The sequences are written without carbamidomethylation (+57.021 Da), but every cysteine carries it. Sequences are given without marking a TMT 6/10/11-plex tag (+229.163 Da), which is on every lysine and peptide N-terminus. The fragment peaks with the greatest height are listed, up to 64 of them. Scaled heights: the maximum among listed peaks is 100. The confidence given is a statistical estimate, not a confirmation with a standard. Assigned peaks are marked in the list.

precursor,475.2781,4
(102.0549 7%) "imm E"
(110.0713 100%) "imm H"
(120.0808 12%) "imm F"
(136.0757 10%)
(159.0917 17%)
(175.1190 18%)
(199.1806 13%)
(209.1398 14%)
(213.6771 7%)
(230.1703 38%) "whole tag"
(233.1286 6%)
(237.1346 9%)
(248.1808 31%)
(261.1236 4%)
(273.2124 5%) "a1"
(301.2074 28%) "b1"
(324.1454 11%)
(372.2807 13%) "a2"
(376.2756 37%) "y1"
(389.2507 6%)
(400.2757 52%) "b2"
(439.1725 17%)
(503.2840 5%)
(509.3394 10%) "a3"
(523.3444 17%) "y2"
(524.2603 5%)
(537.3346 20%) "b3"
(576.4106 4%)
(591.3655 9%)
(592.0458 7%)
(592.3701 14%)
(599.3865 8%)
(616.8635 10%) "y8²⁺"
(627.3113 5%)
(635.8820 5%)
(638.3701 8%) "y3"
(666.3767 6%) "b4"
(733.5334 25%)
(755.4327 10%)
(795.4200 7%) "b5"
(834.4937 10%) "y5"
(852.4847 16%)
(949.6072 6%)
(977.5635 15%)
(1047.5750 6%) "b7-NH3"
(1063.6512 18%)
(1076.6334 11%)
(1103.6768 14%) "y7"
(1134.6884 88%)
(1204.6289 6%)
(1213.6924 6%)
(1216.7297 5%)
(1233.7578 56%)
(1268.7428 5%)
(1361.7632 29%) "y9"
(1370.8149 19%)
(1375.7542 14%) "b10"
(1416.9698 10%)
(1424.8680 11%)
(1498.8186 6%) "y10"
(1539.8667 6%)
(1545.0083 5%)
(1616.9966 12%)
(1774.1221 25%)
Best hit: AVHEEIRPVDFK
Reliability: 99%
Calculated monoisotopic mass: 1897.0827 Da | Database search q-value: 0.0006 | Source protein: Zinc finger ZZ-type and EF-hand domain-containing protein 1 (ZZEF1, O43149) | Species: Homo sapiens | Residues whose order the peaks leave open: I6-R7, P8-V9

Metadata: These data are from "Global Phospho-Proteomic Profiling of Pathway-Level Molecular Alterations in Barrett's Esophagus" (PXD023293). The sample material stems from Homo sapiens. Sample details: material: esophageal biopsy; multiplexed: Barrett's esophagus, paired adjacent normal and non-Barrett's control biopsies. Digestion: trypsin. The peptides were measured on Q Exactive HF-X. Multiply charged fragments may be listed at their singly charged m/z, since the data were charge-deconvoluted.